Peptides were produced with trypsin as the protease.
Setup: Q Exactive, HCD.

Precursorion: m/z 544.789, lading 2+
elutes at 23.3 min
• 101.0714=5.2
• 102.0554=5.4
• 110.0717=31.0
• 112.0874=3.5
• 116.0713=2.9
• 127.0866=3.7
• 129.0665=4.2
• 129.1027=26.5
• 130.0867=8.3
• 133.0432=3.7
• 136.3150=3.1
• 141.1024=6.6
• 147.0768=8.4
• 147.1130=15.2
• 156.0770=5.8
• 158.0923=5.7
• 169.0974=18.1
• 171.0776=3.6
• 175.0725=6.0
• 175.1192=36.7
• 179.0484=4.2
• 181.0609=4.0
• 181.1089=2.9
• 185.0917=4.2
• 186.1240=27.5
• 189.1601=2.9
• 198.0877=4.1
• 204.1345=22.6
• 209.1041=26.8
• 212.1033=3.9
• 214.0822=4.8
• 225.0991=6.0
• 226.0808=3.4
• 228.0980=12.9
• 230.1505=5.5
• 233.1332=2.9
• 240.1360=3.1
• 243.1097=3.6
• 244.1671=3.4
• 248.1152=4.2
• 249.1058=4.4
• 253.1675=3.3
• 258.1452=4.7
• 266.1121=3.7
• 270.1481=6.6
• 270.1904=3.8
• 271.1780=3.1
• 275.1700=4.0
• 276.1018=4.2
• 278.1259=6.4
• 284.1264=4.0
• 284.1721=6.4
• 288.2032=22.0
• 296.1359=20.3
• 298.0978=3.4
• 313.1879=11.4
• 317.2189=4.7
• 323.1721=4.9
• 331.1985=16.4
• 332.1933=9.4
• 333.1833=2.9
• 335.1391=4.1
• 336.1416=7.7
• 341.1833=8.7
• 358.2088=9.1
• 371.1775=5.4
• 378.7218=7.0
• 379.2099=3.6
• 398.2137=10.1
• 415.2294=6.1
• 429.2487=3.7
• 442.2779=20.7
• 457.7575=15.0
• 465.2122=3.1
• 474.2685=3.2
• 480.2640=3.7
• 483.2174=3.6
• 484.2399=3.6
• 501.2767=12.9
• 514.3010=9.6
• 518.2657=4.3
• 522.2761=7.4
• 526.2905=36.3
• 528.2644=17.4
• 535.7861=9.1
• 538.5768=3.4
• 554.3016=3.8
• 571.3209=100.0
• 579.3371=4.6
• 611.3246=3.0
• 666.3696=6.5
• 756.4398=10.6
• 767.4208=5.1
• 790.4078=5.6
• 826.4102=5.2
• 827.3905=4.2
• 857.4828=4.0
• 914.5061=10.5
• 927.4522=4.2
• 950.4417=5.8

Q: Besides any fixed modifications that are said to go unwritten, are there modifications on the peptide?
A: Yes. To report: carbamidomethylation on K5.

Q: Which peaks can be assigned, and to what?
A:
ion	m/z
imm(E)	102.06
imm(R-NH3)	112.09
a2	147.08
y1-NH3	158.09
b2	175.07
y1	175.12
b3-H2O	214.08
internal PGE-H2O	266.11
y2-NH3	271.18
internal PGE	284.13
y2	288.20
y6²⁺	378.72
y7²⁺	429.25
y8²⁺	457.76
y4	474.27
y9²⁺	501.28
b5	518.27
precursor-H2O²⁺	535.79
y5-NH3	554.30
y5	571.32
y6	756.44
y7	857.48
y8	914.51

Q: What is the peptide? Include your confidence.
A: SSGTK[Carbamidomethyl]PGEIR - 90%

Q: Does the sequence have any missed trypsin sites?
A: None were missed.